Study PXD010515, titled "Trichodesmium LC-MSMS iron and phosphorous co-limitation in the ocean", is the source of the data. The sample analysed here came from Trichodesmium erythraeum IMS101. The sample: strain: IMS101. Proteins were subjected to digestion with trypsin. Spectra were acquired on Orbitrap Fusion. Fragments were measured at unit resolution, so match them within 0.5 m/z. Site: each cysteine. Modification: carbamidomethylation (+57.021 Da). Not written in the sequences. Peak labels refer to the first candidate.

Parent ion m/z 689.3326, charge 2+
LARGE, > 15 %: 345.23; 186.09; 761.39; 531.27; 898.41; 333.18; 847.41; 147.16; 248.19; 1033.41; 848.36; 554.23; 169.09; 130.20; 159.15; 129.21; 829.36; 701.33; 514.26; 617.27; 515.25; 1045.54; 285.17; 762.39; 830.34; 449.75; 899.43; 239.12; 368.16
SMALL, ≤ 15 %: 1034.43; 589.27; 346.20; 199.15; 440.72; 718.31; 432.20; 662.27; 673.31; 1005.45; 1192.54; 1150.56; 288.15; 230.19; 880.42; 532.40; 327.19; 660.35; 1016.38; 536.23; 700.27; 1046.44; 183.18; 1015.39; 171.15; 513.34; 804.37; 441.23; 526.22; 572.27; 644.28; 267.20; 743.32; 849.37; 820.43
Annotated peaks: y3+ 345.23, b2+ 186.09, y6+ 761.39, y4+ 531.27, y7+ 898.41, b3+ 333.18, b7+ 847.41, y1+ 147.16, y2+ 248.19, b8+ 1033.41, b2-NH3+ 169.09, imm. W 159.15, y1-H2O+ 129.21, b7-H2O+ 829.36, b6-NH3+ 701.33, y4-NH3+ or y8-H2O++ 514.26, b5+ 617.27, y8+ 1045.54, y6+ isotope 762.39, y7++ 449.75, y7+ isotope 899.43, b8+ isotope 1034.43, a5+ 589.27, b6+ 718.31, a8+ 1005.45, y9+ 1192.54, y2-H2O+ 230.19, y7-H2O+ 880.42, y4+ isotope 532.40, y3-H2O+ 327.19, y5+ 660.35, b8-NH3+ 1016.38, b6-H2O+ 700.27, y8+ isotope 1046.44, b8-H2O+ 1015.39, y4-H2O+ 513.34
Top candidate: GQFFHTEWPTK
Est. probability: 99%
Other candidates: none
Formula: C66H88N16O17 | Error: -0.5 ppm | Matched intensity: 70% | Bond coverage: 9 of 10 | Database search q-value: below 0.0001 | Species: Trichodesmium erythraeum | Precursor neutral mass: 1376.651 Da